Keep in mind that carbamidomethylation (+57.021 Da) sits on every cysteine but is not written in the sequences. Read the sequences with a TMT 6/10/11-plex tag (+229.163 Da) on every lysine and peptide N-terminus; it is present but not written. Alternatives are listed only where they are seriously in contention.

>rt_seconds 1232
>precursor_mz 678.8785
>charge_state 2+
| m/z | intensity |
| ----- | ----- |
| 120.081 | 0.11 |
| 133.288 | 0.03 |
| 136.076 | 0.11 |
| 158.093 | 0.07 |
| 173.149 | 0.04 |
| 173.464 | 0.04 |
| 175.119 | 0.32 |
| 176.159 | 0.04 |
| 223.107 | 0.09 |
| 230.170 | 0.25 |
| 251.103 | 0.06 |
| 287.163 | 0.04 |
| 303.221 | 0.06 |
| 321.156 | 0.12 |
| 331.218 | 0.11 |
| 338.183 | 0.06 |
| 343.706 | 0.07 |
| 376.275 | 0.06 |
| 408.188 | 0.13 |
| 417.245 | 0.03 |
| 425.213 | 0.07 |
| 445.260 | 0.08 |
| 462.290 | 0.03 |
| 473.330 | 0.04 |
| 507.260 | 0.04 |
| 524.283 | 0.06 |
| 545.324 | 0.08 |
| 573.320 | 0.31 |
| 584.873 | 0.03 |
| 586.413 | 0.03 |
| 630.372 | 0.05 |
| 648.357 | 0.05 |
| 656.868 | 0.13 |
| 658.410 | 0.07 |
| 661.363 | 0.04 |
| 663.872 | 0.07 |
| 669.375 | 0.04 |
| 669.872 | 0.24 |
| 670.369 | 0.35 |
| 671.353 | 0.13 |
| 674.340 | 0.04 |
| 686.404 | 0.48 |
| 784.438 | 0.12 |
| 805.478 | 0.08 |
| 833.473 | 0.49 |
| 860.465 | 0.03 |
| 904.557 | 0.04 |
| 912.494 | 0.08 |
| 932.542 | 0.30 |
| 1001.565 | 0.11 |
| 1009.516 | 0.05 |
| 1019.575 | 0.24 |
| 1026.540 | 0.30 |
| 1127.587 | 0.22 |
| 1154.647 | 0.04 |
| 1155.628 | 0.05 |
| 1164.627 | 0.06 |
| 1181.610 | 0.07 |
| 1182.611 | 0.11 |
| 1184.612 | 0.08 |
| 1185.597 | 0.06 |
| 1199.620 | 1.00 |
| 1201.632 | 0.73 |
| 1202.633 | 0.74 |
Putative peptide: TNQLFVSYR (0.99)
Molecular formula: C59[13C]4H98N15[15N]O17
Mass error: +1.8 ppm
Backbone bonds with an ion: 8 of 8
Order not shown by the fragments: none
Assigned peaks: immonium F at 120.08 | immonium Y at 136.08 | y1-NH3 at 158.09 | y1 at 175.12 | int. SY-CO at 223.11 | tag ion at 230.17 | int. SY at 251.10 | a1 at 303.22 | y2-NH3 at 321.16 | b1 at 331.22 | y2 at 338.18 | y3-NH3 at 408.19 | y3 at 425.21 | b2 at 445.26 | y4-NH3 at 507.26 | y4 at 524.28 | a3 at 545.32 | b3 at 573.32 | a4 at 658.41 | b4-NH3 at 669.38 | precursor-H2O++ at 669.87 | precursor-NH3++ at 670.37 | y5 at 671.35 | b4 at 686.40 | y6 at 784.44 | a5 at 805.48 | b5 at 833.47 | y7 at 912.49 | b6 at 932.54 | b7-H2O at 1001.57 | y8-NH3 at 1009.52 | b7 at 1019.58 | y8 at 1026.54 | b8-H2O at 1164.63

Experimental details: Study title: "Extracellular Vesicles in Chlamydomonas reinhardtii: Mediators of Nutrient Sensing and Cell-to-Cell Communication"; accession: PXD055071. Organism of origin: Chlamydomonas reinhardtii. Recorded for this sample: material: extracellular vesicles from culture medium. The proteins were cleaved with trypsin. Fragmentation: HCD; instrument: Orbitrap Fusion.